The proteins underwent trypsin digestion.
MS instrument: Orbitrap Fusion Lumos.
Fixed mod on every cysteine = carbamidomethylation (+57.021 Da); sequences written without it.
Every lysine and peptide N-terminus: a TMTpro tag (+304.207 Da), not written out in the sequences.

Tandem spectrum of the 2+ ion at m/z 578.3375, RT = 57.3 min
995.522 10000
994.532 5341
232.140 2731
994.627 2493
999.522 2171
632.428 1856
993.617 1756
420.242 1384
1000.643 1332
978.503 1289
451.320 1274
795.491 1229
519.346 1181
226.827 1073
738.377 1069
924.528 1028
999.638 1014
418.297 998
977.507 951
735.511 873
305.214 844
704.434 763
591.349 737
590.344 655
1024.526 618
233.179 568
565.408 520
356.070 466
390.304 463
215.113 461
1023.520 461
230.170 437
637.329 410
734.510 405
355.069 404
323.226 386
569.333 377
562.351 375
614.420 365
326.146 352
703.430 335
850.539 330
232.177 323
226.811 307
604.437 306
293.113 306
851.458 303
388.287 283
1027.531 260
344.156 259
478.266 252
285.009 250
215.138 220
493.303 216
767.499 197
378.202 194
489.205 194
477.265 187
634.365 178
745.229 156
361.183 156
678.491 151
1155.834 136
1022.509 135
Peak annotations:
232.140,y(2)+ +GR
361.183,y(3)+ +E
637.329,y(5)+ +LY
738.377,y(6)+ +T
418.297,b(1)+ +I
519.346,b(2)+ +T
632.428,b(3)+ +L
795.491,b(4)+ +Y
924.528,b(5)+ +E
215.113,y(2)-NH3+
344.156,y(3)-NH3+
614.420,b(3)-H2O+
390.304,a(1)+
604.437,a(3)+
767.499,a(4)+
569.333,precursor-H2O++
378.202,internal TLY
305.214,intact tag
Possible sequences:
1) ITLYEGR [firm]
Precursor error: -1.4 ppm
Bond coverage: 5 of 6
Observed mass: 1154.660 Da
Residues whose order the peaks leave open: G6-R7